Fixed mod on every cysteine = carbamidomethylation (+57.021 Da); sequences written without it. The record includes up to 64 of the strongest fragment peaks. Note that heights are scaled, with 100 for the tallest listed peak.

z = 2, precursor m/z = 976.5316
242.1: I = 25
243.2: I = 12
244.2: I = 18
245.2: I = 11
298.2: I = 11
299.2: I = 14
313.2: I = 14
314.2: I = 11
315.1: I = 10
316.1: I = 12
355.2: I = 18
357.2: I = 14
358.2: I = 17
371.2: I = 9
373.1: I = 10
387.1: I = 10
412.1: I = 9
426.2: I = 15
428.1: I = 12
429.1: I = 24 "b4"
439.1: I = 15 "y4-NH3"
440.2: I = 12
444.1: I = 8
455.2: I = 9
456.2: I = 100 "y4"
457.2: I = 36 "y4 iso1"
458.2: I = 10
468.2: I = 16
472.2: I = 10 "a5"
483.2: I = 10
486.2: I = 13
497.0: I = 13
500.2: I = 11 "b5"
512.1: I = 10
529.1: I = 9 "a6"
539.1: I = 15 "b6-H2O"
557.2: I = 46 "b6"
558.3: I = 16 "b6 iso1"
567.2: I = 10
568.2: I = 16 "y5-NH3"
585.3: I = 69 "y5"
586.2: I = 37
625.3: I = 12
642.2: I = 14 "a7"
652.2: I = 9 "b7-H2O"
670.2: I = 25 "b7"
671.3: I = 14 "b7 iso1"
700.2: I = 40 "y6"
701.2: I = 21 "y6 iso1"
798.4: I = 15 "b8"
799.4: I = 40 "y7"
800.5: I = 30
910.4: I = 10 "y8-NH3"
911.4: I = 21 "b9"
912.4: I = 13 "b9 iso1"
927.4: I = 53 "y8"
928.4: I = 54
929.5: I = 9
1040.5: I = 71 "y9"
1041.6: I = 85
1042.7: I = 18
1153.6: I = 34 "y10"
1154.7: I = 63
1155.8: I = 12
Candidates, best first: {"ALEDAGIQIIQVDEPALR as its M+1 isotope": 0.90}
PTMs: none; Chemical formula: C85H143N23O29; Explained intensity: 52%; Bond coverage: 11 of 17; Residues the ladder does not order: A1-D4, P15-R18

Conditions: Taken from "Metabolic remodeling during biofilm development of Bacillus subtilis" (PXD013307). Taxonomy: Bacillus subtilis subsp. subtilis NCIB 3610 = ATCC 6051 = DSM 10. Sample conditions: strain: NCIB 3610; material: pellicle biofilm cells; time: 28 h. The peptides result from digestion with trypsin. Fragmentation mode: HCD. Low-resolution MS/MS; allow 0.5 m/z on fragment masses.